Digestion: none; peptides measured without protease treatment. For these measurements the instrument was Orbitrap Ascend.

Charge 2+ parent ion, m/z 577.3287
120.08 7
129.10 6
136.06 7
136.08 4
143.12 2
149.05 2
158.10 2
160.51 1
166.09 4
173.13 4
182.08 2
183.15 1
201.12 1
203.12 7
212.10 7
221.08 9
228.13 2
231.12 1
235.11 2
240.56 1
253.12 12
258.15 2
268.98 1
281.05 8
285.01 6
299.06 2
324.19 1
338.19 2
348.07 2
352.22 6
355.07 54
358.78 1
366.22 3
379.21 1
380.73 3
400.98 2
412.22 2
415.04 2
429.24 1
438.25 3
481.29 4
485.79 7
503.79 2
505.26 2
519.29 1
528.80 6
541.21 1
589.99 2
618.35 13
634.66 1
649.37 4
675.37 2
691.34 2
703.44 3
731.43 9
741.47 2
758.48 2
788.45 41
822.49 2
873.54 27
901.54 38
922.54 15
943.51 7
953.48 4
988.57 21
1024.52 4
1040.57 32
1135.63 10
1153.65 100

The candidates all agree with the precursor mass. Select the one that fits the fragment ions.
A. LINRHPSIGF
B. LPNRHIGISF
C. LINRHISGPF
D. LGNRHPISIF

Choice B (LPNRHIGISF). Count of matched b and y ions: 5 for A, 11 for B, 3 for C and 7 for D.

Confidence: 99%
Interpreted peaks:
| m/z | ion |
|---|---|
| 166.09 | y1 |
| 253.12 | y2 |
| 943.51 | y8 |
| 1040.57 | y9 |
| 481.29 | b4 |
| 618.35 | b5 |
| 731.43 | b6 |
| 366.22 | b6 2+ |
| 788.45 | b7 |
| 901.54 | b8 |
| 988.57 | b9 |
| 235.11 | y2-H2O |
| 485.79 | b9-H2O 2+ |
| 183.15 | a2 |
| 703.44 | a6 |
| 873.54 | a8 |
| 1153.65 | p |
| 258.15 | int. GIS |
| 505.26 | int. PNRH |
| 675.37 | int. PNRHIG |
| 120.08 | immonium F |